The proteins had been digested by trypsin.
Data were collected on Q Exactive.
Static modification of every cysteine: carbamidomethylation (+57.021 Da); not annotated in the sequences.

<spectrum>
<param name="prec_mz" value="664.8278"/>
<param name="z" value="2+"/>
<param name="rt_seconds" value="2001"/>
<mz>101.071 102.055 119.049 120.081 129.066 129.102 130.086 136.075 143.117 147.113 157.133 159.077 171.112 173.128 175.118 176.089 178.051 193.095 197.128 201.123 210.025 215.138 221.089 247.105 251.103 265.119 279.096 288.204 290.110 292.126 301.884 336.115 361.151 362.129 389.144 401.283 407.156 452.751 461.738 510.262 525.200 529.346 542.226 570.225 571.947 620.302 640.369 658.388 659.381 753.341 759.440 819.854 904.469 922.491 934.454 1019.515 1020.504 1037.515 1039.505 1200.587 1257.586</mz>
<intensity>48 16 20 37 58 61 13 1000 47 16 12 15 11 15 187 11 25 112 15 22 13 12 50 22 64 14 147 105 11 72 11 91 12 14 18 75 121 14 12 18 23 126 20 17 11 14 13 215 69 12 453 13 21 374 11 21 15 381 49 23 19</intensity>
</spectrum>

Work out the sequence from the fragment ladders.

Precursor at m/z 664.8278 and 2+, hence neutral mass 1327.641 Da.

y ladder from the C-terminus, baseline water + proton = 19.018:
y1 175.118: +156.100 = R
y2 288.204: +113.086 = L/I
y3 401.283: +113.079 = L/I
y4 529.346: +128.063 = Q
y5 658.388: +129.042 = E
y6 759.440: +101.052 = T
y7 922.491: +163.051 = Y
y8 1037.515: +115.024 = D
y9 1200.587: +163.072 = Y
Final y -> MH+: 128.06 = a gap consistent with Q, or A + G

b-ion ladder, read starting at the N-terminus, from a single proton (1.007):
b ion 129.066: +128.059 = a gap consistent with Q, or A + G
b ion 292.126: +163.060 = Y
b ion 407.156: +115.030 = D
b ion 570.225: +163.069 = Y

Partial sequence: [gap 128.059]YDYTEQLLR. L is written for L/I.

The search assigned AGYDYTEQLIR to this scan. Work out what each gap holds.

AG weighs 128.059, for the gap of 128.059.
Its calculated mass is 1327.641 Da, and the precursor gives 1327.641.

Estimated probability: 0.99
Identified fragments:
101.071 a2
102.055 imm. E
129.066 b2
136.075 imm. Y
175.118 y1
193.095 internal-GY-CO
221.089 internal-GY
247.105 internal-YT-H2O
251.103 internal-YD-CO
265.119 internal-YT
279.096 internal-YD
288.204 y2
292.126 b3
389.144 b4-H2O
401.283 y3
407.156 b4
452.751 y7-H2O^2
510.262 y8-H2O^2
529.346 y4
542.226 a5
570.225 b5
620.302 y10-H2O^2
640.369 y5-H2O
658.388 y5
759.440 y6
922.491 y7
1019.515 y8-H2O
1020.504 y8-NH3
1037.515 y8
1200.587 y9
1257.586 y10